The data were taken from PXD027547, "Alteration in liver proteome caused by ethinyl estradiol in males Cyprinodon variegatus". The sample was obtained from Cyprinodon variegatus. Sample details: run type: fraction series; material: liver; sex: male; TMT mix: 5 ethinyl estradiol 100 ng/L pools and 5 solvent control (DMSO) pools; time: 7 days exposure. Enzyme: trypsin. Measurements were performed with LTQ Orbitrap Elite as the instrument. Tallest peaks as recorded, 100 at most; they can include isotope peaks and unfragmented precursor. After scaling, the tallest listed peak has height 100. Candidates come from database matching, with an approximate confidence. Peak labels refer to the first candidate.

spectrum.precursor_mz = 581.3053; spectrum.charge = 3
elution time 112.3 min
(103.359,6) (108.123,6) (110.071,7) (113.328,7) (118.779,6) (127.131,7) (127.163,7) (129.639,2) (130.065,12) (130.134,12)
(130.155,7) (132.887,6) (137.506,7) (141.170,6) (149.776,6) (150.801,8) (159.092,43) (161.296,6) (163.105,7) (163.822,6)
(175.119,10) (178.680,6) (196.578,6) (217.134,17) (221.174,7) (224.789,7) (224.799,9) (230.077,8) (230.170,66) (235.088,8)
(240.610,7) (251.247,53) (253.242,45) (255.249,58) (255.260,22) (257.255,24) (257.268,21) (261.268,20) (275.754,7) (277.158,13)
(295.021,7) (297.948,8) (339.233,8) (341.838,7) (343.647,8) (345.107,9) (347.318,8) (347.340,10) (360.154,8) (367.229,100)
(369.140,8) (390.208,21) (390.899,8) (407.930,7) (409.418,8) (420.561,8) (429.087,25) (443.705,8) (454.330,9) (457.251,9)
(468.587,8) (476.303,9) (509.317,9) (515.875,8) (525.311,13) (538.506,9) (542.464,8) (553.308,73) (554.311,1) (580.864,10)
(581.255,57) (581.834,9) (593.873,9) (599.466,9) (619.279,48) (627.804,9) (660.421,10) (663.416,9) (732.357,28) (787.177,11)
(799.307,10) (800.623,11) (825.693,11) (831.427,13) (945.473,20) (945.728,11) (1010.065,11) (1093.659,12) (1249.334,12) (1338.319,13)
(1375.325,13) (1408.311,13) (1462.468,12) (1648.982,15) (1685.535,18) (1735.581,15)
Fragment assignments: 175.12 y1+ +R | 390.21 y3+ +NT | 619.28 y5+ +ND | 732.36 y6+ +I | 831.43 y7+ +V | 945.47 y8+ +N | 367.23 b1+ +(tmt)-H | 553.31 b2+ +W | 277.16 b2++ | 339.23 a1+ | 525.31 a2+ | 110.07 imm H | 159.09 imm W | 230.17 tag ion | 127.13 reporter ion | 130.13 reporter ion | 554.31 b2+ M+1
Hits:
1. (tmt)-HWPFNVINDNTR (secure)
Modified residues: a TMT 6/10/11-plex tag on the N-terminus
Theoretical neutral mass: 1740.8899 Da
Matched intensity: 34%
Bonds covered: 8 of 11
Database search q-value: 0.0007
Observed mass: 1740.894 Da
Order taken from the database: P3-F4, N8-D9, N10-T11